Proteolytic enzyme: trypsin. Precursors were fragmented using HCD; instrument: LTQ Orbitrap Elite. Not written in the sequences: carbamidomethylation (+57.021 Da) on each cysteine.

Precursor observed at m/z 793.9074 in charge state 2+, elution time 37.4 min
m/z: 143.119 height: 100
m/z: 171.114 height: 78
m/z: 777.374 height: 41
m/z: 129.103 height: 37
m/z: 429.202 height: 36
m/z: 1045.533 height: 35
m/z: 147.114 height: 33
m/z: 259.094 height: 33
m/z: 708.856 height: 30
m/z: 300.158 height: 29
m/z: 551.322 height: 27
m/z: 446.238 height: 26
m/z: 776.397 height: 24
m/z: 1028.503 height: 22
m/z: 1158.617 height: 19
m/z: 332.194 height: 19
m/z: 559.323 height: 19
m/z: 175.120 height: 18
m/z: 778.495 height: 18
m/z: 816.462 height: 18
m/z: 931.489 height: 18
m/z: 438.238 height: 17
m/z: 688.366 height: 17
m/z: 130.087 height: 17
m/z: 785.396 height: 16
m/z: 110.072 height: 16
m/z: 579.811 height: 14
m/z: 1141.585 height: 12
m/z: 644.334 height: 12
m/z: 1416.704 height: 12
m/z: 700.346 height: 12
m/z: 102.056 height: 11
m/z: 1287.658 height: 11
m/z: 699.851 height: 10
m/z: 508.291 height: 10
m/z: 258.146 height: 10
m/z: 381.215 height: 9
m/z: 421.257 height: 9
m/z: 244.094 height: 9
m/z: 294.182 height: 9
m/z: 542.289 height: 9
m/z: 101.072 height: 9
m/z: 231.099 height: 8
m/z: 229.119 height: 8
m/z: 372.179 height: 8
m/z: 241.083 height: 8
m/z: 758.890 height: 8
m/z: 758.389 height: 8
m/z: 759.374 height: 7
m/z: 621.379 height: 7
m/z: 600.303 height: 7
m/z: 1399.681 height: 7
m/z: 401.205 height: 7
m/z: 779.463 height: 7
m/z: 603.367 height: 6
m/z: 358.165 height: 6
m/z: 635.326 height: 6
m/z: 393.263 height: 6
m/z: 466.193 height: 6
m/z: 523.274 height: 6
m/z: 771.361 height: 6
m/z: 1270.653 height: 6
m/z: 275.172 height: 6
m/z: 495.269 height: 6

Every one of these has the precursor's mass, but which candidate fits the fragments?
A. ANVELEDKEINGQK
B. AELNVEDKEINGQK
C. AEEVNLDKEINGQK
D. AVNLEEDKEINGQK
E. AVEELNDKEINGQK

AVEELNDKEINGQK, listed as E.

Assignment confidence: 0.99
Fragment matches: y1 = 147.11; y2 = 275.17; y3 = 332.19; y4 = 446.24; y5 = 559.32; y6 = 688.37; y7 = 816.46; y8 = 931.49; y9 = 1045.53; y9++ = 523.27; y10 = 1158.62; y10++ = 579.81; y11 = 1287.66; y11++ = 644.33; y12 = 1416.70; y12++ = 708.86; y13++ = 758.39; b2 = 171.11; b3 = 300.16; b4 = 429.20; b5 = 542.29; b7 = 771.36; b9 = 1028.50; b10 = 1141.59; y1-H2O = 129.10; y1-NH3 = 130.09; y2-NH3 = 258.15; y11-H2O++ = 635.33; y12-NH3 = 1399.68; y12-H2O++ = 699.85; y12-NH3++ = 700.35; a2 = 143.12; a4 = 401.21; precursor-NH3++ = 785.40; int. VE = 229.12; int. EE-CO = 231.10; int. EE-H2O = 241.08; int. EE = 259.09; int. VEE = 358.17; int. EEL = 372.18; imm. Q = 101.07; imm. E = 102.06; y13++ M+1 = 758.89